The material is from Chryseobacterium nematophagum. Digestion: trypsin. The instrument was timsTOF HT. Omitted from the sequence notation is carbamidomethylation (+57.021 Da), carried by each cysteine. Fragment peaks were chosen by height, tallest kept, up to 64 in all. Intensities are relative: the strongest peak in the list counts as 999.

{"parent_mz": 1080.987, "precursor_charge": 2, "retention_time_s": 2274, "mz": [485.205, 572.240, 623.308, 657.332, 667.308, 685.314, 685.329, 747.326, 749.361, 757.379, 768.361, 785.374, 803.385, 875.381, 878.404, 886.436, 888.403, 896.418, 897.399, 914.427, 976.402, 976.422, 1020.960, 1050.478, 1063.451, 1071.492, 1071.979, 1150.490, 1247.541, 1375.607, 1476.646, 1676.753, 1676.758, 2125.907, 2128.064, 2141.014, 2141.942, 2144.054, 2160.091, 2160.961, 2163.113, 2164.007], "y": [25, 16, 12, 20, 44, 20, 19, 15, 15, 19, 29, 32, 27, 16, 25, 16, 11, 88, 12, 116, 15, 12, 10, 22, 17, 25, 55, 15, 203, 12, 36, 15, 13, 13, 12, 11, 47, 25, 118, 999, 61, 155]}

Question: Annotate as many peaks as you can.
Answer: {"485.205": "b4", "572.240": "b5", "667.308": "b6-H2O", "685.314": "b6", "768.361": "b7-H2O", "875.381": "y6", "886.436": "a8", "896.418": "b8-H2O", "897.399": "b8-NH3", "914.427": "b8", "976.422": "y7", "1063.451": "y8", "1071.979": "parent-H2O(2+)", "1150.490": "y9", "1247.541": "y10", "1375.607": "y11", "1476.646": "y12", "1676.758": "y14", "2160.961": "parent"}

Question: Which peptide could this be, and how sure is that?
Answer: YGYTSLTQPSSTYEYNMR (prob. 99%)